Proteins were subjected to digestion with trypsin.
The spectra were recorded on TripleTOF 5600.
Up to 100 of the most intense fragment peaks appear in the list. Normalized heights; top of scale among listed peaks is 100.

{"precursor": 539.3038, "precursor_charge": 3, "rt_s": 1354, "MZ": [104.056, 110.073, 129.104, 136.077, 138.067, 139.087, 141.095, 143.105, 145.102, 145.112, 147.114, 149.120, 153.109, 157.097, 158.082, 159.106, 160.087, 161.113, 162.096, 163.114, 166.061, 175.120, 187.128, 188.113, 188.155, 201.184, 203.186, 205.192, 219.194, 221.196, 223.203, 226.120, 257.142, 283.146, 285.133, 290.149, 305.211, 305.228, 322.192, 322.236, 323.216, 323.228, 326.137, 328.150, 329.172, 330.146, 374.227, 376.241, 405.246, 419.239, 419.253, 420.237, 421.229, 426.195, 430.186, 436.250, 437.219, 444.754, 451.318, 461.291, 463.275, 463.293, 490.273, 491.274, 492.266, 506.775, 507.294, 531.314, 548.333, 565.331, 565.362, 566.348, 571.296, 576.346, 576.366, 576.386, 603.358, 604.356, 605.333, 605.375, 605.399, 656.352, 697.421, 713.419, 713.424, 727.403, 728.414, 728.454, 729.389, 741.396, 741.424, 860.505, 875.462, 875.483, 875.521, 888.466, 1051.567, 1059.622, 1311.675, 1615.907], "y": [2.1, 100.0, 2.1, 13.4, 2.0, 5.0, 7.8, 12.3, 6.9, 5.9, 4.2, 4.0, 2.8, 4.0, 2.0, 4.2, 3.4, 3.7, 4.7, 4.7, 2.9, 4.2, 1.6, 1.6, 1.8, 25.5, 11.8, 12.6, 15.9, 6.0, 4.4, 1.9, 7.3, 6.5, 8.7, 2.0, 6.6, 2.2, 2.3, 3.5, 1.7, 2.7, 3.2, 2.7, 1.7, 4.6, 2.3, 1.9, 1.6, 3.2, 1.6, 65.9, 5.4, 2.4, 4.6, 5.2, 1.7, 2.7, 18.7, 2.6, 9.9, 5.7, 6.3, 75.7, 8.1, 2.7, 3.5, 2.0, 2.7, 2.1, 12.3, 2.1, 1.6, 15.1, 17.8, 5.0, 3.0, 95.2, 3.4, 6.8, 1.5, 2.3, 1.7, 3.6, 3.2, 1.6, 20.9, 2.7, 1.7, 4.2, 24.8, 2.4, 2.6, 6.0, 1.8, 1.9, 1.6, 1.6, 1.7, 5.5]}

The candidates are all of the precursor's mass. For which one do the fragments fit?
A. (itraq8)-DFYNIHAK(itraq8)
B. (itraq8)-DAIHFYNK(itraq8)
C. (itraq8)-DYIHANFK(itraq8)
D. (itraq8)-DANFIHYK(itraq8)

Choice B, (itraq8)-DAIHFYNK(itraq8). Compare the matched b and y ions: 2 for A, 11 for B, 2 for C and 3 for D.

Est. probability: 99%
What each peak is: H immonium (110.073) | b3+ (604.356) | b2+ (491.274) | b1+ (420.237) | b4+ (741.424) | y3+ (728.414) | y1+ (451.318) | a3+ (576.366) | Y immonium (136.077) | y2+ (565.362) | a2+ (463.275) | internal HF (285.133) | whole tag (305.211) | y4+ (875.483) | prec+ (1615.907) | a4+ (713.419) | b5++ (444.754) | y5++ (506.775) | y2-NH3+ (548.333) | b6+ (1051.567)